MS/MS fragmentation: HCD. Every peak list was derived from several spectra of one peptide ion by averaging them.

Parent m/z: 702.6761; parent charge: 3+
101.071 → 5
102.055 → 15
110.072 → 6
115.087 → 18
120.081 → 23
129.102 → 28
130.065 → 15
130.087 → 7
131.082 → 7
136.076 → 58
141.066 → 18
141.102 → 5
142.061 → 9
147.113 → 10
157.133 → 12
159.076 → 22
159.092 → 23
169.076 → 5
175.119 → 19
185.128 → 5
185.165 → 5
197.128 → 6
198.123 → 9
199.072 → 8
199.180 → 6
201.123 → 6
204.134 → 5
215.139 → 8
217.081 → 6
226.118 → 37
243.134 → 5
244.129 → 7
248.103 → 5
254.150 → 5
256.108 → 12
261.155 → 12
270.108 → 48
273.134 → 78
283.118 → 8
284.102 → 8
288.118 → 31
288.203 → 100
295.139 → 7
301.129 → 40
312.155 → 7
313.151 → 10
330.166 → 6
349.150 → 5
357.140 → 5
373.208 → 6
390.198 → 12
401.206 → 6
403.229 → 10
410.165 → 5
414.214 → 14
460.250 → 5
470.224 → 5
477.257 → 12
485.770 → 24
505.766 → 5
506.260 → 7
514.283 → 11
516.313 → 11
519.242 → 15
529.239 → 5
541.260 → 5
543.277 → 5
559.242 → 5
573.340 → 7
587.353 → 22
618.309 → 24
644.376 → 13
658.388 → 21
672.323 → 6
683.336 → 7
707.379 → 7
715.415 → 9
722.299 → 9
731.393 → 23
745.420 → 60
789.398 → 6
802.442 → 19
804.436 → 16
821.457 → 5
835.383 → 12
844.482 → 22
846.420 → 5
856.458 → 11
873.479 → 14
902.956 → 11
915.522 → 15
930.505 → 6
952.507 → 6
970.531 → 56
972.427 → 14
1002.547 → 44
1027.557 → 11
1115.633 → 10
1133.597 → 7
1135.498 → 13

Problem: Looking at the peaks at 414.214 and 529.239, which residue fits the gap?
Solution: For a gap of 115.025, the match is aspartate (D), with residue mass 115.027.

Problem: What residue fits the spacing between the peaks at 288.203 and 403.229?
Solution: With a residue mass of 115.027, aspartate (D) matches the gap of 115.026.

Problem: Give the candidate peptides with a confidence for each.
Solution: NWIDK(cm)EEYPQSAAIDLR
Est. probability: 0.99
Could also be: none close

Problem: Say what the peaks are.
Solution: 101.071 [immonium Q]; 102.055 [immonium E]; 131.082 [internal-SA-CO]; 136.076 [immonium Y]; 141.066 [internal-SA-H2O]; 157.133 [internal-AI-CO]; 159.076 [internal-SA]; 159.092 [immonium W]; 175.119 [y1]; 185.128 [internal-AI]; 198.123 [internal-PQ-CO]; 226.118 [internal-PQ]; 273.134 [a2]; 283.118 [b2-H2O]; 284.102 [b2-NH3]; 288.203 [y2]; 295.139 [internal-PQS-H2O]; 301.129 [b2]; 313.151 [internal-PQS]; 403.229 [y3]; 414.214 [b3]; 477.257 [y9-NH3++]; 485.770 [y9++]; 516.313 [y4]; 529.239 [b4]; 587.353 [y5]; 658.388 [y6]; 745.420 [y7]; 789.398 [y13++]; 856.458 [y8-NH3]; 873.479 [y8]; 970.531 [y9]; 1133.597 [y10]

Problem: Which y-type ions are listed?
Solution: y1, y2, y3, y4, y5, y6, y7, y8, y9, y10 and y13.